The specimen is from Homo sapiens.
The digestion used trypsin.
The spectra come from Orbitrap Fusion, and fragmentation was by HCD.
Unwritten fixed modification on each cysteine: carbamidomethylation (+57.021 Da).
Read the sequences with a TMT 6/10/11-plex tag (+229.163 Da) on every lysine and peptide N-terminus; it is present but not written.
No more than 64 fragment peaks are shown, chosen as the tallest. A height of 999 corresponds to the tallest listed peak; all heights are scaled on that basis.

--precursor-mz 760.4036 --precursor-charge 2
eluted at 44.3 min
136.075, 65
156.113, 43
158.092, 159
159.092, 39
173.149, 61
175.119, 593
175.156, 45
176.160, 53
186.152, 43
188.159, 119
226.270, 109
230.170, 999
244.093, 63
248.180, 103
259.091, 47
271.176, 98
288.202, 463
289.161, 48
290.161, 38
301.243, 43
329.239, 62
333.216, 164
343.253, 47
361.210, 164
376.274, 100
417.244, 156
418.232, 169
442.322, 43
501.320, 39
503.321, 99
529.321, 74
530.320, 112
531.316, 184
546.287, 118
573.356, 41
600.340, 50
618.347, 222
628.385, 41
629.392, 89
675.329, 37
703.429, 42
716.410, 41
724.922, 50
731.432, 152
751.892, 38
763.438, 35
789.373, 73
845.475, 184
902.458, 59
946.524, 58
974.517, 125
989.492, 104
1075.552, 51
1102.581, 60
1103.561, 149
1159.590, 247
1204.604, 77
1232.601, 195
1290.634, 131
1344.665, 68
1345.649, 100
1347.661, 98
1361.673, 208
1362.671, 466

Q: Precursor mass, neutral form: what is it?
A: (m/z − 1.00728) × 2 = 1518.793 Da.

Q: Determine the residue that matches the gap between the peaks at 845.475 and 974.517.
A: The difference is 129.042, which corresponds to glutamate (E), residue mass 129.043.

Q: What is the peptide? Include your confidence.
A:
1. MGLSLNEEEIR: 99%

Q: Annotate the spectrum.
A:
y_1-NH3	158.092
y_1	175.119
whole tag	230.170
internal NE	244.093
internal EE	259.091
y_2-NH3	271.176
y_2	288.202
a_1	333.216
b_1	361.210
y_3	417.244
b_2	418.232
a_3	503.321
b_3	531.316
y_4	546.287
b_4-H2O	600.340
b_4	618.347
y_5	675.329
b_5	731.432
p-NH3++	751.892
y_6	789.373
b_6	845.475
y_7	902.458
a_7	946.524
b_7	974.517
y_8	989.492
y_9	1102.581
b_8	1103.561
y_10	1159.590
a_9	1204.604
b_9	1232.601

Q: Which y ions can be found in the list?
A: y1, y2, y3, y4, y5, y6, y7, y8, y9 and y10.

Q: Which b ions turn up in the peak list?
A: b1, b2, b3, b4, b5, b6, b7, b8 and b9.

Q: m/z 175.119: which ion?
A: The peak at m/z 175.119 comes from y_1, that is, the last residue (R), charge 1+.